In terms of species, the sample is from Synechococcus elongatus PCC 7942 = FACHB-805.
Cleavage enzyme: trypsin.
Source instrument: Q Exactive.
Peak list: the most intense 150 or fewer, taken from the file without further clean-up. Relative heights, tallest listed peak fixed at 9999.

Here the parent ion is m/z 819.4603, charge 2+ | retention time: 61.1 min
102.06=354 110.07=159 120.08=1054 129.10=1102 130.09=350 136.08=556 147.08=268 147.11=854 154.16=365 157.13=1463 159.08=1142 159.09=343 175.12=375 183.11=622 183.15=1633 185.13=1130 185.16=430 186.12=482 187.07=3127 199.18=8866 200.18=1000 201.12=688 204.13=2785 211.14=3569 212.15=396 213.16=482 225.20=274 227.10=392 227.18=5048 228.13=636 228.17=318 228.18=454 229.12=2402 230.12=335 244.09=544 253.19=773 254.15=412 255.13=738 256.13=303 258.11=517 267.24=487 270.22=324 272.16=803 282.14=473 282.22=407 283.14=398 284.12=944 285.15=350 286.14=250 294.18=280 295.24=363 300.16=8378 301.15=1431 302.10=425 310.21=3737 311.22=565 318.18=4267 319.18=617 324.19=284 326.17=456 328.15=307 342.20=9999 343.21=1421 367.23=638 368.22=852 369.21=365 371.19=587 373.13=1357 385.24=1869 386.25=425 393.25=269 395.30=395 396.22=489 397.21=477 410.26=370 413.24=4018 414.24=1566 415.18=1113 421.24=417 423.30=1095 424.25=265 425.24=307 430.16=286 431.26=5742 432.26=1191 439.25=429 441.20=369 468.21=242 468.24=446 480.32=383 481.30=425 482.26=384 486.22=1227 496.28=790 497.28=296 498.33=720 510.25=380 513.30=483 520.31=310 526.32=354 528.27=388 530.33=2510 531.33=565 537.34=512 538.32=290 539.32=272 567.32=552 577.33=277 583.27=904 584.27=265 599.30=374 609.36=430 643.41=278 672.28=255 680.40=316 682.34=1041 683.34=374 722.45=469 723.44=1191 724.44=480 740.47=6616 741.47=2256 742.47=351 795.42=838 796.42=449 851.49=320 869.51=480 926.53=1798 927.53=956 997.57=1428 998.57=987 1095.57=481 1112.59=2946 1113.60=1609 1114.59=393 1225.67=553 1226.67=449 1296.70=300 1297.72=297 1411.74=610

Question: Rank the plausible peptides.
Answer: LLDAIDAGEPLVLNGK
P(correct): 99%

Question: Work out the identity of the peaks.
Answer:
y1+	147.11
y2+	204.13
y3+	318.18
y4+	431.26
y5+	530.33
y6+	643.41
y7+	740.47
y8+	869.51
y9+	926.53
y10+	997.57
y11+	1112.59
y12+	1225.67
y14+	1411.74
b2+	227.18
b3+	342.20
b4+	413.24
b5+	526.32
y1-H2O+	129.10
y1-NH3+	130.09
y2-H2O+	186.12
y3-NH3+	301.15
y5-NH3+	513.30
y7-NH3+	723.44
y8-H2O+	851.49
y11-NH3+	1095.57
b3-H2O+	324.19
a2+	199.18
a4+	385.24
a5+	498.33
int. AI-CO	157.13
int. DA-CO	159.08
int. PL-CO	183.15
int. AI	185.13
int. LV-CO	185.16
int. DA	187.07
int. LD-CO	201.12
int. PL	211.14
int. LV	213.16
int. EP	227.10
int. LN	228.13
int. LD	229.12
int. DAG	244.09
int. AGE	258.11
int. GEP	284.12
int. LNG	285.15
int. LDA	300.16
int. PLV	310.21
int. AIDA	371.19
int. DAGE	373.13
int. GEPL	397.21
int. DAID	415.18
int. PLVL	423.30
int. EPLV	439.25
int. PLVLN	537.34
immonium E	102.06
a2+ isotope	200.18
int. PL isotope	212.15
b2+ isotope	228.18
int. LD isotope	230.12
int. PLV isotope	311.22
y3+ isotope	319.18
b3+ isotope	343.21
a4+ isotope	386.25
b4+ isotope	414.24
y4+ isotope	432.26
y5+ isotope	531.33
y7-NH3+ isotope	724.44
y7+ isotope	741.47
y7+ 2nd isotope	742.47
y9+ isotope	927.53
y10+ isotope	998.57
y11+ isotope	1113.60
y11+ 2nd isotope	1114.59
y12+ isotope	1226.67

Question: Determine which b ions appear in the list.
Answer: b2, b3, b4 and b5.

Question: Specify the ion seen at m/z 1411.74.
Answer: That's y14+ at m/z 1411.74, in other words the last 14 residues (DAIDAGEPLVLNGK), charge 1+.